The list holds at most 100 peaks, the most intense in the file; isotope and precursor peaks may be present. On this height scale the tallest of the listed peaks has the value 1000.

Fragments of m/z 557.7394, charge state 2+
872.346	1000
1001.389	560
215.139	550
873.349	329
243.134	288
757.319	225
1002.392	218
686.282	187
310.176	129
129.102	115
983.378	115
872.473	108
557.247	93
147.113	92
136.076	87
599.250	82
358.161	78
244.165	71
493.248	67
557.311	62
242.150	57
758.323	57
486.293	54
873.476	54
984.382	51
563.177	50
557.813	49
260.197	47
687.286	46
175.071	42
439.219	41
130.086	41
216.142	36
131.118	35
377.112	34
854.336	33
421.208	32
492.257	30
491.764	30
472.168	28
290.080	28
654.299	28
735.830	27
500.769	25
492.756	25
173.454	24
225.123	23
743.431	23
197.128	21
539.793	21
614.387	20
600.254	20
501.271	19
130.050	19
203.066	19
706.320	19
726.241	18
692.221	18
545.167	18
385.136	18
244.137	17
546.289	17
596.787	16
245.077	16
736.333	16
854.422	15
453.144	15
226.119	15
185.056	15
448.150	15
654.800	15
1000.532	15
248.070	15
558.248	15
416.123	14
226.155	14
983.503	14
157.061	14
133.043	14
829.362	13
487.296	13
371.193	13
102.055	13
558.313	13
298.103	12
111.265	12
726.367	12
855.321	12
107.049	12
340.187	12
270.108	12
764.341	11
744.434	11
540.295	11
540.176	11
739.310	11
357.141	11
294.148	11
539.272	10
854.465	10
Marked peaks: 102.06 is imm(E), 129.10 is y1-H2O, 130.09 is y1-NH3, 133.04 is imm(C(cam)), 136.08 is imm(Y), 147.11 is y1, 215.14 is a2, 216.14 is a2 isotope, 225.12 is b2-H2O, 243.13 is b2, 244.14 is b2 isotope, 245.08 is internal ED, 248.07 is internal SC[+57.0215], 290.08 is internal C[+57.0215]E, 310.18 is y2, 358.16 is b3, 377.11 is internal SC[+57.0215]E, 421.21 is y3-H2O, 439.22 is y3, 448.15 is internal ASC[+57.0215]E, 453.14 is internal C[+57.0215]EY, 540.18 is internal SC[+57.0215]EY, 599.25 is y4, 600.25 is y4 isotope, 686.28 is y5, 687.29 is y5 isotope, 739.31 is y6-H2O, 757.32 is y6, 758.32 is y6 isotope, 854.34 is y7-H2O, 855.32 is y7-NH3, 872.35 is y7, 873.35 is y7 isotope, 983.38 is y8-H2O, 984.38 is y8-H2O isotope, 1001.39 is y8, 1002.39 is y8 isotope
Peptide: IEDASC[+57.0215]EYK - 99%
Theoretical neutral mass: 1113.4648 Da; Mass error: -0.5 ppm; Cleavages seen: 8 of 8; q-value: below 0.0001; Source protein: Long-chain-fatty-acid--CoA ligase (SMUL_3180, A0AA86AP88); Location: 289-297; Residues the ladder does not order: none
Further peaks fit a co-eluting peptide: IQEEKPEIK (2+, m/z 557.31): 242.15 is b2, 260.20 is y2, 371.19 is b3, 486.29 is y4, 614.39 is y5, 743.43 is y6, 854.42 is b7, 872.47 is y7, 1000.53 is y8

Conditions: Organisms in this study: Sulfurospirillum multivorans and Sulfurospirillum cavolei NBRC 109482. Cells lysed by bead mill; crude extract run briefly into SDS gel, band excised, reduced, alkylated, trypsin digested, ZipTip desalted; nano-LC C18 90 min gradient, Orbitrap Fusion DDA with HCD. Recorded for this sample: material: cells; extract: crude extract, short SDS gel cleanup. Protease: trypsin. Acquired on Orbitrap Fusion with HCD.